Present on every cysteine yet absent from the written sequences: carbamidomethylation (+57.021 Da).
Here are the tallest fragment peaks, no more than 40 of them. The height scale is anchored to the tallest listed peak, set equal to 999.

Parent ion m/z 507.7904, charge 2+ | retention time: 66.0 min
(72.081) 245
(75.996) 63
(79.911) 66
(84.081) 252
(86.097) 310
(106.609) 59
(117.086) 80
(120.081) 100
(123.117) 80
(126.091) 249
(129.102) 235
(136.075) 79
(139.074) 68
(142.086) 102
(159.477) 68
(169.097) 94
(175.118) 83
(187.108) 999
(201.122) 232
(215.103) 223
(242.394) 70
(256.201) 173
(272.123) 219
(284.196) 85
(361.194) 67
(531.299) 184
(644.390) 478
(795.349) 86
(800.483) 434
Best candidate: DVGVLK[Acetyl]WR
Assignment confidence: secure, 99%
Could also be: n/a
PTMs: acetylation on K6
Chemical formula: C47H75N13O12
Calculated mass: 1013.5658 Da
Error: +0.4 ppm
Bond coverage: 6 of 7
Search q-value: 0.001
Precursor neutral mass: 1013.566 Da
Peptide ends: one end was not made by the enzyme
Order taken from the database: D1-V2
Explained peaks:
- a2, 187.108
- y4, 644.390
- y6, 800.483
- Imm-L/I, 86.097
- Imm-K(ac)-NH3, 126.091
- Imm-V, 72.081
- b2, 215.103
- b3, 272.123
- y3, 531.299
- LK[Acetyl]-CO internal, 256.201
- LK[Acetyl] internal, 284.196
- y1, 175.118
- y2, 361.194

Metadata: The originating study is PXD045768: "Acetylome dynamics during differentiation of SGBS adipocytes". Derived from Homo sapiens. The sample: strain: SGBS; material: differentiating adipocytes (cells); treatment: adipogenic differentiation; extract: acetyl-lysine immunoaffinity enriched peptides. Proteins were subjected to digestion with trypsin. The mass spectrometer used for acquisition was Q Exactive HF.